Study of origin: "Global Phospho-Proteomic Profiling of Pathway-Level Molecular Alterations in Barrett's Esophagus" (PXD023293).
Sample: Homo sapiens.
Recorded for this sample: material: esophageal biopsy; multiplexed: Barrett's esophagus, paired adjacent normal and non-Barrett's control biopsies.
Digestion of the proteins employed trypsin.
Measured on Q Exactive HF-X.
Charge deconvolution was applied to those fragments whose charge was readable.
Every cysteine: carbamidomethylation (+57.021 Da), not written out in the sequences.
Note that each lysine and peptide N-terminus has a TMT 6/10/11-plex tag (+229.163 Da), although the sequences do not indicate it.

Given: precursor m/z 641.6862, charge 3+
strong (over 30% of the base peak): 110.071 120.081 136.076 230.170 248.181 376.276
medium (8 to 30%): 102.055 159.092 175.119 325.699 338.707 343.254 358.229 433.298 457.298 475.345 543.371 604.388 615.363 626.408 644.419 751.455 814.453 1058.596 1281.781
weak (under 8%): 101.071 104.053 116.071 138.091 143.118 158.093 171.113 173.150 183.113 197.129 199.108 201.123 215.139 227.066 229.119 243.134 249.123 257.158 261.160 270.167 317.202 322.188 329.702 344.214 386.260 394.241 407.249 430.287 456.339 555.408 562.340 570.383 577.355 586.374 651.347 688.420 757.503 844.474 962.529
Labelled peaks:
mz,ion
101.07,immonium Q
102.06,immonium E
120.08,immonium F
158.09,y1-NH3
175.12,y1
230.17,whole tag
322.19,y2
358.23,b1
457.30,b2
570.38,b3
651.35,y5
814.45,b5
962.53,y8
Call: QVLEDFPTISLEFR
ID confidence: confident
Mass error: +0.8 ppm
Protein: Squalene synthase (FDFT1, P37268)
Order taken from the database: E4-D5, P7-I9, S10-E12